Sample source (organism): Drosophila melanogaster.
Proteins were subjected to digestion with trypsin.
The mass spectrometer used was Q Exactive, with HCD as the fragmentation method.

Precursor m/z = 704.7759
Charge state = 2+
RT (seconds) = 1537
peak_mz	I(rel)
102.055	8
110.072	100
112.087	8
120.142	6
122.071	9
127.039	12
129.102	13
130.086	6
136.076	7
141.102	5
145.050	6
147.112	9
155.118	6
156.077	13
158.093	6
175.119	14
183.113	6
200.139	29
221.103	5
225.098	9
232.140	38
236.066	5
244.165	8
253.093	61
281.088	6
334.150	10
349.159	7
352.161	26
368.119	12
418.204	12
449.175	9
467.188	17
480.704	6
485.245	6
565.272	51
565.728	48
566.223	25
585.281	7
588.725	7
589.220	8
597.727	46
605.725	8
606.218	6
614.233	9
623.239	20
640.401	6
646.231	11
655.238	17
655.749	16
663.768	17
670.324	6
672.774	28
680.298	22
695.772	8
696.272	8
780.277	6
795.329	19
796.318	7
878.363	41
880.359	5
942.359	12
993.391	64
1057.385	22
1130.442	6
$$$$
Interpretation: VDHDM[Oxidation]DDFGEGR
Chance of being right: 99%
Lower-ranked matches: nothing close
Modifications: oxidation on M5 | Calculated mass: 1407.5361 Da | Mass error: +0.8 ppm | Backbone bonds with an ion: 10 of 11 | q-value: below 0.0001 | Measured neutral mass: 1407.537 Da | Residues whose order the peaks leave open: G9-E10
Peak annotations: immonium E 102.06 | immonium H 110.07 | immonium R-NH3 112.09 | y(1)-NH3 158.09 | y(1) 175.12 | int DH-CO 225.10 | y(2) 232.14 | int DH 253.09 | b(3)-H2O 334.15 | b(3) 352.16 | int DHD 368.12 | y(4) 418.20 | b(4)-H2O 449.18 | b(4) 467.19 | y(5) 565.27 | y(10)-CH4SO 2+ 565.73 | y(10)-H2O 2+ 588.73 | y(10) 2+ 597.73 | y(11)-CH4SO 2+ 623.24 | y(11)-H2O 2+ 646.23 | y(11) 2+ 655.24 | prec-CH4SO 2+ 672.77 | y(6) 680.30 | prec-H2O 2+ 695.77 | prec-H2O 2+ 13C 696.27 | b(7)-CH4SO 780.28 | y(7) 795.33 | y(8)-CH4SO 878.36 | y(8) 942.36 | y(9)-CH4SO 993.39 | y(9) 1057.39 | y(10)-CH4SO 1130.44